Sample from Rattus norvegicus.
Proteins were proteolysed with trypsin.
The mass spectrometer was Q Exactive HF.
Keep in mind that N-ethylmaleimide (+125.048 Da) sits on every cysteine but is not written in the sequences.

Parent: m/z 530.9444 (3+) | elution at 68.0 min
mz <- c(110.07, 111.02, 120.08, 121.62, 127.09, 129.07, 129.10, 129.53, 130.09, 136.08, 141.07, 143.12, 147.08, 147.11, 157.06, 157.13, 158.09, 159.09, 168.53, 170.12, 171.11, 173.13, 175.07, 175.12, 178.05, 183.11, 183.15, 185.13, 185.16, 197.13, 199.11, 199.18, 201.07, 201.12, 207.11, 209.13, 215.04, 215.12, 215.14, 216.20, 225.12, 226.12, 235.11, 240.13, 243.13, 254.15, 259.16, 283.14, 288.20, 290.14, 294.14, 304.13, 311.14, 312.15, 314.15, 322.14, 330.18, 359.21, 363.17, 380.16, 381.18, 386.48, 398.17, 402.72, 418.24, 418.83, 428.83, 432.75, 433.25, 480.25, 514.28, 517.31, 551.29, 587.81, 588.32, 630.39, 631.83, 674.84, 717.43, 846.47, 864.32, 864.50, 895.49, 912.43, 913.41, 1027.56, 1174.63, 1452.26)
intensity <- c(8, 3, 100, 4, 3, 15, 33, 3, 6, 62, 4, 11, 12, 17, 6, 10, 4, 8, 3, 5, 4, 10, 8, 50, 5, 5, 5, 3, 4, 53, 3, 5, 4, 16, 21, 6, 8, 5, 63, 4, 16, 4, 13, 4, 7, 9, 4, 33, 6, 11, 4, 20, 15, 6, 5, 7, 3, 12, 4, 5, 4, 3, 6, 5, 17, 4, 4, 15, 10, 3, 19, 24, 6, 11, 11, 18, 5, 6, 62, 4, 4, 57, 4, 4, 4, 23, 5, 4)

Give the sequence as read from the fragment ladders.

Neutral precursor mass: 1589.811 Da, from m/z 530.9444 at charge 3+.

y series, read from the C-terminus, beginning at water plus a proton (19.018):
y1 175.12: +156.10 = R
y2 290.14: +115.02 = D
y3 418.24: +128.10 = K
y4 517.31: +99.07 = V
y5 630.39: +113.08 = L/I
y6 717.43: +87.04 = S
y7 864.50: +147.07 = F
y8 1027.56: +163.06 = Y
y9 1174.63: +147.07 = F
Remainder from the last y ion to MH+: 416.19 = an open gap

Combined: (416.19 Da)FYFSLVKDR. These steps give only the mass of each gap. Mass does not tell L from I, so L stands for either.

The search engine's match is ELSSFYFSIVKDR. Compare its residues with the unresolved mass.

ELSS accounts for the 416.19 gap (calc. 416.191).
Total: 1589.809 Da calculated, 1589.811 Da from the precursor.

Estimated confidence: 0.99
Peak labels: 120.08 [imm(F)]; 215.14 [a2]; 717.43 [y6]; 136.08 [imm(Y)]; 864.50 [y7]; 175.12 [y1]; 283.14 [int. FY-CO]; 517.31 [y4]; 1027.56 [y8]; 207.11 [int. SF-CO]; 304.13 [int. SSF-H2O]; 514.28 [y8++]; 630.39 [y5]; 418.24 [y3]; 201.12 [int. LS]; 225.12 [b2-H2O]; 311.14 [int. FY]; 432.75 [y7++]; 235.11 [int. SF]; 147.08 [int. SS-CO]; 359.21 [y6++]; 588.32 [y9++ iso1]; 290.14 [y2]; 587.81 [y9++]; 173.13 [int. LS-CO]; 175.07 [int. SS]; 243.13 [b2]; 322.14 [int. SSF]; 674.84 [y11++]; 312.15 [b3-H2O]; 157.06 [int. SS-H2O]; 398.17 [int. SFY]; 1174.63 [y9]; 380.16 [int. SFY-H2O]; 183.11 [int. LS-H2O]; 259.16 [y4++]; 158.09 [y1-NH3]; 846.47 [y7-H2O]